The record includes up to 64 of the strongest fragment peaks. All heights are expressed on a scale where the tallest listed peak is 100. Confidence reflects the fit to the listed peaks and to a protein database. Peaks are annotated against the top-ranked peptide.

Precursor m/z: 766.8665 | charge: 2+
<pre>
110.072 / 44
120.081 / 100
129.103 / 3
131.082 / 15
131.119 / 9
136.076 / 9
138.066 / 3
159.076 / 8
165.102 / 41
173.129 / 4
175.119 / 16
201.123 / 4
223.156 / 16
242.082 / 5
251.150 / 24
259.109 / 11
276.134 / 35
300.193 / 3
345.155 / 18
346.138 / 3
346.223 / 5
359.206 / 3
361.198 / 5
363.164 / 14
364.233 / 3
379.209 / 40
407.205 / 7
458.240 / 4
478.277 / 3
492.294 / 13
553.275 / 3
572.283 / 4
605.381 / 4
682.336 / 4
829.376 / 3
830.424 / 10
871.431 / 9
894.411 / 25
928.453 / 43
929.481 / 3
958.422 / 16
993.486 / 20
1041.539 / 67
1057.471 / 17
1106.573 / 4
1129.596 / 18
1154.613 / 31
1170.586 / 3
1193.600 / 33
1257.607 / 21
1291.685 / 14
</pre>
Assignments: imm F (120.081); b2 (276.134); y11-CH4SO (1193.600); y8-CH4SO (894.411); y11 (1257.607); y9-CH4SO (993.486); b3-H2O (345.155); y9 (1057.471); y1 (175.119); y8 (958.422); b3 (363.164); b2-NH3 (259.109); y6 (682.336); y10-CH4SO (1106.573); b4-H2O (458.240); y4 (478.277); y7 (829.376); SLV internal (300.193); b3-NH3 (346.138); y10 (1170.586)
Best hit: FQSLVEM[+15.9949]GM[+15.9949]GFVR, firm
Chemical formula: C67H105N17O20S2
Calculated monoisotopic mass: 1531.7163 Da
Error: +1.4 ppm
Explained intensity: 43%
Observed mass: 1531.718 Da

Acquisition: Source organism: Microbacterium sp. Experimental condition: strain: HG3. The protease here was trypsin. Measured on Q Exactive HF.